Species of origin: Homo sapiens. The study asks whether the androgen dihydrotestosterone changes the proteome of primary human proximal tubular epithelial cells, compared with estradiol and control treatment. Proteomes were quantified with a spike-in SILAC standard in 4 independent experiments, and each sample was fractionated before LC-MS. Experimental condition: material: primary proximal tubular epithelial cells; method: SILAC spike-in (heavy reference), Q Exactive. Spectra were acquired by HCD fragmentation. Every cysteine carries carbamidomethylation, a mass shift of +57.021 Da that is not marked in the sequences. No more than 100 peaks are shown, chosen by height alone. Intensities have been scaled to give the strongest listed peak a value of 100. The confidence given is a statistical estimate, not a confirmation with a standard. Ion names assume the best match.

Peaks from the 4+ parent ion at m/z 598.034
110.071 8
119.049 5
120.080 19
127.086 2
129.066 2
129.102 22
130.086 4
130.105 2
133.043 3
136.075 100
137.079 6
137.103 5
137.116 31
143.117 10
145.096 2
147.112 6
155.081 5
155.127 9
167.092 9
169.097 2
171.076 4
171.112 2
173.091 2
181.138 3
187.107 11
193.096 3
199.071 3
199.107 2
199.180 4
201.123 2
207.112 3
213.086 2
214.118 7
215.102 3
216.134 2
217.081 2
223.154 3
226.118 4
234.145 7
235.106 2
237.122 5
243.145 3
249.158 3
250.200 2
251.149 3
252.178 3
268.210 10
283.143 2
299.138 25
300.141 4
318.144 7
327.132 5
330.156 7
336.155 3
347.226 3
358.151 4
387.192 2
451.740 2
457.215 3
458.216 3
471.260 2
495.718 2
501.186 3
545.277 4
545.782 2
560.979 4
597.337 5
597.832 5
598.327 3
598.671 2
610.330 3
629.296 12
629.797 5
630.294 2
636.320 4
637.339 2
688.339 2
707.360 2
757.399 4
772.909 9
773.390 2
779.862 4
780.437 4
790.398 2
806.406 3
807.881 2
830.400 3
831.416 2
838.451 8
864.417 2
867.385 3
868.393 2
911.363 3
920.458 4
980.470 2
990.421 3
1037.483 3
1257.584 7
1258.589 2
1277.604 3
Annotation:
ion	m/z
y1 +K	147.112
y2 +S	234.145
y3 +I	347.226
y6 +SSD	636.320
y7 +H	773.390
y7^2+	387.192
y8 +G	830.400
y9 +C	990.421
y9^2+	495.718
y12 +PGL	1257.584
y12^2+	629.296
y15^2+ +NKD	807.881
y16^2+ +I	864.417
y19^3+ +ATY	688.339
b2 +YY	327.132
y1-H2O	129.102
y1-NH3	130.086
y2-H2O	216.134
a2	299.138
internal YAT-H2O	318.144
internal YAT	336.155
H immonium	110.071
C(cam) immonium	133.043
Y immonium	136.075
y1-H2O 13C	130.105
Y immonium 13C	137.079
a2 13C	300.141
y12^2+ 13C	629.797
y12^2+ 13C2	630.294
y12 13C	1258.589
Candidate sequences:
1) YYATYINKDPGLCGHSSDISK (99%)
Modified residues: only the fixed ones
Calculated monoisotopic mass: 2388.1056 Da
Bond coverage: 11 of 20
Taxon: Homo sapiens
Order not fixed by the main ion series: A3-Y5, N7-D9, P10-L12, S16-D18